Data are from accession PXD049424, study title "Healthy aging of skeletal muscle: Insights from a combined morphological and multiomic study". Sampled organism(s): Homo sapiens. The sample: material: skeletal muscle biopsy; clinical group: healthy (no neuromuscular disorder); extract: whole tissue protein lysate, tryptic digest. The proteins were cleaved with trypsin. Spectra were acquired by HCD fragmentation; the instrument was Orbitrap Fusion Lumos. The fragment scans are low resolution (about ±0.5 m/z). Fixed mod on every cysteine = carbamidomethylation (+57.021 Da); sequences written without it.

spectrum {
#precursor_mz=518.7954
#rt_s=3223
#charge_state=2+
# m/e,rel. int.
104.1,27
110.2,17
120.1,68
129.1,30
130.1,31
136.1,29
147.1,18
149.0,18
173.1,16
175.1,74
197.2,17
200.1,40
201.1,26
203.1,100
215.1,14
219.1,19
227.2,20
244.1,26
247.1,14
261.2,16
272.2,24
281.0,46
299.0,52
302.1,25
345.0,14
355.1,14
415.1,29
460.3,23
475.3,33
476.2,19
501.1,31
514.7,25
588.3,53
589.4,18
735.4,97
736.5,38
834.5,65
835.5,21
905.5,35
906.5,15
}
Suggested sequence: MAVFLSQLK - 0.99
Elemental formula: C48H81N11O12S
Bonds covered: 6 of 8
Source protein: Collagen alpha-1(XIX) chain (COL19A1, Q14993)
Position in protein: 1034-1042
Species: Homo sapiens
Precursor neutral mass: 1035.576 Da
Stretches of unproven order: S6-L8
Assigned peaks: 147.1 (y_1), 475.3 (y_4), 588.3 (y_5), 735.4 (y_6), 834.5 (y_7), 905.5 (y_8), 203.1 (b_2), 302.1 (b_3), 129.1 (y_1-H2O), 175.1 (a_2), 120.1 (imm(F)), 589.4 (y_5+i), 736.5 (y_6+i), 835.5 (y_7+i), 906.5 (y_8+i)